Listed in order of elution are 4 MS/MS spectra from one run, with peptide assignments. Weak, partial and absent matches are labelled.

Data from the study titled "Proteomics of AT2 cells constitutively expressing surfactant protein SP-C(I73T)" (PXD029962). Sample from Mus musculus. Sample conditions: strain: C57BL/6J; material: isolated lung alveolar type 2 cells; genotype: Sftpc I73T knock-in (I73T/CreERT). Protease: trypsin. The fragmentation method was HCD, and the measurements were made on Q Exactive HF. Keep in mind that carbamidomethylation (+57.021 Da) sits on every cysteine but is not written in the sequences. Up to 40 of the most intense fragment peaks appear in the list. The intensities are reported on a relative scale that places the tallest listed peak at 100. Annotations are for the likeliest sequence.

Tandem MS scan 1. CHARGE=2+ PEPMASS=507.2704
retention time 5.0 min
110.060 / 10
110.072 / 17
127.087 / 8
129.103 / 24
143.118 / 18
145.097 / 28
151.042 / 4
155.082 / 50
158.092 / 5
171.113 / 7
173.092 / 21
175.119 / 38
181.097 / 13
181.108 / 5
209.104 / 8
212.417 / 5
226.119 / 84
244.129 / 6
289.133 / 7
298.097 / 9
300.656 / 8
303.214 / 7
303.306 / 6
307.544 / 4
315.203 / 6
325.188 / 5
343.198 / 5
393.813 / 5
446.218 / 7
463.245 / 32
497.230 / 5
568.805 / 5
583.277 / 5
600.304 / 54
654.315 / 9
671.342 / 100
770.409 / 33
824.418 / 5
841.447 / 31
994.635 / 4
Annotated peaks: 175.119 = y1 +R | 303.214 = y2 +K | 463.245 = y3 +C | 600.304 = y4 +H | 300.656 = y4²⁺ | 671.342 = y5 +A | 770.409 = y6 +V | 841.447 = y7 +A | 173.092 = b2 +AT | 244.129 = b3 +A | 343.198 = b4 +V | 158.092 = y1-NH3 | 446.218 = y3-NH3 | 583.277 = y4-NH3 | 654.315 = y5-NH3 | 824.418 = y7-NH3 | 155.082 = b2-H2O | 226.119 = b3-H2O | 325.188 = b4-H2O | 145.097 = a2 | 315.203 = a4 | 143.118 = int AV-CO | 171.113 = int AV | 181.108 = int AH-CO | 209.104 = int AH | 289.133 = int CK | 298.097 = int HC | 497.230 = int AHCK | 110.072 = Imm-H
First choice: ATAVAHCKR
Chance of being right: 99%
Modifications: only the fixed ones; Calculated mass: 1012.5236 Da; Precursor error: +2.6 ppm; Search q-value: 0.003; Protein's organism: Mus musculus

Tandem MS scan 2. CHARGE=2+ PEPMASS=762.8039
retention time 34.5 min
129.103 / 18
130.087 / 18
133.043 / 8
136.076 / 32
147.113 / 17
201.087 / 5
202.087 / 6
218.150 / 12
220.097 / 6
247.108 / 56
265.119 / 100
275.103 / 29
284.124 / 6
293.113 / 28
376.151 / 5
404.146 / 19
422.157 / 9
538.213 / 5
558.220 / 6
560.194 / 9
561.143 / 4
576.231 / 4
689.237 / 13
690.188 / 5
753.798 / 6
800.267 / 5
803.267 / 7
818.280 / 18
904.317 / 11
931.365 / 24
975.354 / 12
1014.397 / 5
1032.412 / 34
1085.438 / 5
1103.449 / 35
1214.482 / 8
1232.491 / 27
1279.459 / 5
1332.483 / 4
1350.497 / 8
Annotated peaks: none made
First choice: not identified

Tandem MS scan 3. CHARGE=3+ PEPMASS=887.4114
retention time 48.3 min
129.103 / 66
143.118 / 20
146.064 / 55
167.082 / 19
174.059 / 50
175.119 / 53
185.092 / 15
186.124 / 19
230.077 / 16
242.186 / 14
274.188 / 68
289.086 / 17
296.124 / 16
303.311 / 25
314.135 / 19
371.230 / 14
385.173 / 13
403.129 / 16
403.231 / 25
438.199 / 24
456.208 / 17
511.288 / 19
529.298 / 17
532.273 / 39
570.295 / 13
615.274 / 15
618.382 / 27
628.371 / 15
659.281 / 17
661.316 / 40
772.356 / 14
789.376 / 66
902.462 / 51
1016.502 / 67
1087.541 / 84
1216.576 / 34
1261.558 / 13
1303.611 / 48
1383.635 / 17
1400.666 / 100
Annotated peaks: 175.119 = y1 +R | 274.188 = y2 +V | 403.231 = y3 +E | 532.273 = y4 +E | 661.316 = y5 +E | 789.376 = y6 +Q | 902.462 = y7 +L | 1016.502 = y8 +N | 1087.541 = y9 +A | 1216.576 = y10 +E | 1303.611 = y11 +S | 1400.666 = y12 +P | 1383.635 = y12-NH3 | 167.082 = int PS-H2O | 185.092 = int PS | 186.124 = int GK | 296.124 = int PSE-H2O | 314.135 = int PSE | 385.173 = int PSEA
First choice: MNGGGKAEK(carb)ENTPSEANLQEEEVR
Chance of being right: 45%
Not ruled out: MNGGGK(carb)AEKENTPSEANLQEEEVR (confidence 35%); (carb)-MNGGGKAEKENTPSEANLQEEEVR (confidence 10%)
Too few site-determining ions to place the modification firmly.
Protein's organism: Mus musculus

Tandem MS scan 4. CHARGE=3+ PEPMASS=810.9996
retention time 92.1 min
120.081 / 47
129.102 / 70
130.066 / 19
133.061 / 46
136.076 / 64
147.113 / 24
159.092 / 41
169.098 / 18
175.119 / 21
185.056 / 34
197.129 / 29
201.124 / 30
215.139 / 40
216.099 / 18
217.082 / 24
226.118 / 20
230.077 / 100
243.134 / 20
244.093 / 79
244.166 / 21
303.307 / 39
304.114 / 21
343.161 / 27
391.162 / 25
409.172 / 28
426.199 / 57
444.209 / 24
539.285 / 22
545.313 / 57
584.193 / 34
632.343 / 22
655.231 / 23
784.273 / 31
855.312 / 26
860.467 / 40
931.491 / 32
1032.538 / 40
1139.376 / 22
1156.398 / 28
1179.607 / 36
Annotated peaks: 133.061 = y1 +N | 584.193 = y6 | 655.231 = y7 +A | 784.273 = y8 +E | 855.312 = y9 +A | 1156.398 = y12 +GDE | 230.077 = b2 +DN | 343.161 = b3 +L | 444.209 = b4 +T | 244.093 = y2-H2O | 1139.376 = y12-NH3 | 426.199 = b4-H2O | 539.285 = b5-H2O | 197.129 = int LT-H2O | 215.139 = int LT | 217.082 = int DT | 304.114 = int TSD | 159.092 = Imm-W
First choice: DNLTLWTSDTQGDEAEAGEGGEN, carrying a sodium ion in place of a proton (+21.982 Da) at an undetermined site
Chance of being right: 40%